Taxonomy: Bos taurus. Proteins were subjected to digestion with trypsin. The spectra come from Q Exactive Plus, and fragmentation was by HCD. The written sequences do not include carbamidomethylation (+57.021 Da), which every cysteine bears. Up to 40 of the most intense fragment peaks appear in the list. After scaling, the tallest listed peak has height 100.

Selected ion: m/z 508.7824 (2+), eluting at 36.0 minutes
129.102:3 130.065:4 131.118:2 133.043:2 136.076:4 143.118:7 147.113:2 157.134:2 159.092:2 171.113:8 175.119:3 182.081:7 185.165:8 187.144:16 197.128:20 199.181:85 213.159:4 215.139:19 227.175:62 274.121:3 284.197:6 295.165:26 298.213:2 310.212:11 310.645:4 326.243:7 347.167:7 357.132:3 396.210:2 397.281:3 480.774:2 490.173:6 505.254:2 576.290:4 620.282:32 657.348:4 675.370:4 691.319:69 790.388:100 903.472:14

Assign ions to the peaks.
133.043 immonium C(cam), 143.118 int. VA-CO, 171.113 int. VA, 185.165 int. LV-CO, 199.181 a_2, 213.159 int. LV, 227.175 b_2, 274.121 int. LC, 284.197 int. LVA, 310.645 y_5++, 326.243 b_3, 347.167 y_3, 397.281 b_4, 490.173 y_4-NH3, 620.282 y_5, 691.319 y_6, 790.388 y_7, 903.472 y_8

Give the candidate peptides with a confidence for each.
1. ILVALCGRD (prob. 99%)

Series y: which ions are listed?
y3, y5, y6, y7 and y8.

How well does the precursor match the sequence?
Error +1.8 ppm vs. calculated m/z 508.7815.

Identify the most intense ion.
m/z 790.388 is labelled y_7, which refers to the last 7 residues (VALCGRD), charge 1+.

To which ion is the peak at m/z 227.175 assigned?
Peak m/z 227.175 -> b_2: the first 2 residues (IL), charge 1+.